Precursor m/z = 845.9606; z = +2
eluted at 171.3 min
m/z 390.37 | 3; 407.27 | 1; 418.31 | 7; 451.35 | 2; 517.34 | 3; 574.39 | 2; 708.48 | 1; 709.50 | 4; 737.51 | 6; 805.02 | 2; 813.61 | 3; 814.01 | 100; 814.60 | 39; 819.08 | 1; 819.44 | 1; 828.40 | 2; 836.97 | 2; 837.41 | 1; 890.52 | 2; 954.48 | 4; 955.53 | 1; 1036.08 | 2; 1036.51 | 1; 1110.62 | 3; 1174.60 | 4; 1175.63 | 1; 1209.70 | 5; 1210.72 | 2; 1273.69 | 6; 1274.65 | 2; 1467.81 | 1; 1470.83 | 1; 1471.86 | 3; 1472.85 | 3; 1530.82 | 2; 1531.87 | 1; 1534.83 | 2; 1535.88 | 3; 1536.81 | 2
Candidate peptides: {"(tmtpro)-IVGYPTSFM(ox)SLR": "90%"}
Theoretical neutral mass: 1689.9085 Da | Error: -1.1 ppm | Explained intensity: 20% | Backbone bonds with an ion: 4 of 11 | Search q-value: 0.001 | Source protein: All trans-polyprenyl-diphosphate synthase PDSS2 (PDSS2, Q86YH6) | Protein positions: 59-70 | Organism: Homo sapiens | Precursor neutral mass: 1689.907 Da
Fragment annotation:
390.37: a1
418.31: b1
517.34: b2
574.39: b3
709.50: a4
737.51: b4
836.97: precursor-H2O^2
954.48: y8
955.53: y8+i
1174.60: y10
1175.63: y10+i
1273.69: y11
1274.65: y11+i

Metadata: The sample analysed here came from Homo sapiens. Proteolytic enzyme: trypsin. For these spectra the fragmentation method was CID. Fragment masses are of low resolution, good to about 0.5 m/z.